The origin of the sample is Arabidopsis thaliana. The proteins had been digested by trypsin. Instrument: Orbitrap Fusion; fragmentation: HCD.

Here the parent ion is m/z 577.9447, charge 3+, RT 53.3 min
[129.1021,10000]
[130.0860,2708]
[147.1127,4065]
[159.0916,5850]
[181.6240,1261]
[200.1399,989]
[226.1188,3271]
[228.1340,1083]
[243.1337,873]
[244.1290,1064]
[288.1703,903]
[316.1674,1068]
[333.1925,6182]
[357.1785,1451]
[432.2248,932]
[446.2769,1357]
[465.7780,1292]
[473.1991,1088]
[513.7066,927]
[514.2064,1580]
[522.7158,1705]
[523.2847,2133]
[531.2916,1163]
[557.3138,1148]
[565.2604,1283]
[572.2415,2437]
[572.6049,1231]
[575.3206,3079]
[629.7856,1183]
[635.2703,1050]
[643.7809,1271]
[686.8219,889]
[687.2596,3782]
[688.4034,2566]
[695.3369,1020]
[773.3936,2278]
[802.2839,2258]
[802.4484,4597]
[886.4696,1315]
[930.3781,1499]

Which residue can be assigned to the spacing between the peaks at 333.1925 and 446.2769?
The gap amounts to 113.0844; the matching residue is leucine or isoleucine (L/I) at residue mass 113.0841.

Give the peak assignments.
  129.1021 y1-H2O
  130.0860 y1-NH3
  147.1127 y1
  159.0916 W immonium
  200.1399 NI-CO internal
  228.1340 NI internal
  243.1337 IE internal
  244.1290 DK internal
  316.1674 y2-NH3
  333.1925 y2
  357.1785 NIE internal
  446.2769 y3
  465.7780 y7^2
  473.1991 DKND internal
  513.7066 b9-H2O^2
  514.2064 b9-NH3^2
  522.7158 b9^2
  523.2847 y8^2
  557.3138 y4-H2O
  575.3206 y4
  635.2703 b11-NH3^2
  643.7809 b11^2
  686.8219 y11-NH3^2
  687.2596 b6
  688.4034 y5
  695.3369 y11^2
  802.2839 b7
  802.4484 y6
  930.3781 b8

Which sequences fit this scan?
(+42.01)-GDKNDDDKNIEIWK
Conf.: 0.99
Other possibilities: none found

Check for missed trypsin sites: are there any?
No cut occurred after K3 and K8, so the count is 2.

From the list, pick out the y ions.
y1, y2, y3, y4, y5, y6, y7, y8 and y11.

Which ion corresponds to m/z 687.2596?
The peak at m/z 687.2596 belongs to b6, i.e. the first 6 residues (GDKNDD), charge 1+.